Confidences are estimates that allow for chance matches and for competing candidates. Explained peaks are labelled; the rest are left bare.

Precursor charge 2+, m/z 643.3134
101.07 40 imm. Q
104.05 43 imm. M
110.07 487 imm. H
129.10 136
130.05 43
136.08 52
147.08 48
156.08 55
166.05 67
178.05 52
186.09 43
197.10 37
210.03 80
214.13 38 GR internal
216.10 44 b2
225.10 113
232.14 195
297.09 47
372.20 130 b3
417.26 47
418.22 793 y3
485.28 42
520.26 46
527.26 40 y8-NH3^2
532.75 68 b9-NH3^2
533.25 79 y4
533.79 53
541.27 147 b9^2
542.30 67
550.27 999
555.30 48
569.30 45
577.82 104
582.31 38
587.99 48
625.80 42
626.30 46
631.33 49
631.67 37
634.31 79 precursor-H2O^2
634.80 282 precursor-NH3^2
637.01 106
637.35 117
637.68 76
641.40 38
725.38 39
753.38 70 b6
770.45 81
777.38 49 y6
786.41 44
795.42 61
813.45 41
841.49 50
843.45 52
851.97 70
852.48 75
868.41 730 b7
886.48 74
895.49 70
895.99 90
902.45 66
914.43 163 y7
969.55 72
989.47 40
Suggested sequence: SQRHMIDGRW, 99%
Elemental formula: C54H84N20O15S; Precursor error: -1.8 ppm; Source protein: TAR DNA-binding protein 43 (TARDBP, Q13148); Taxon: Homo sapiens; Measured neutral mass: 1284.612 Da; Stretches of unproven order: S1-Q2, M5-I6, G8-R9

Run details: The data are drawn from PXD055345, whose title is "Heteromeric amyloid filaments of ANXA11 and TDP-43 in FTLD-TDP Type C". The sample was taken from Homo sapiens. The sample: material: prefrontal cortex, sarkosyl-insoluble filament extract; clinical group: FTLD-TDP type C; extract: sarkosyl-insoluble, chymotrypsin digest; fraction: 3. The digesting enzyme was chymotrypsin. Peptides were fragmented with HCD and the spectra were recorded on Q Exactive Plus.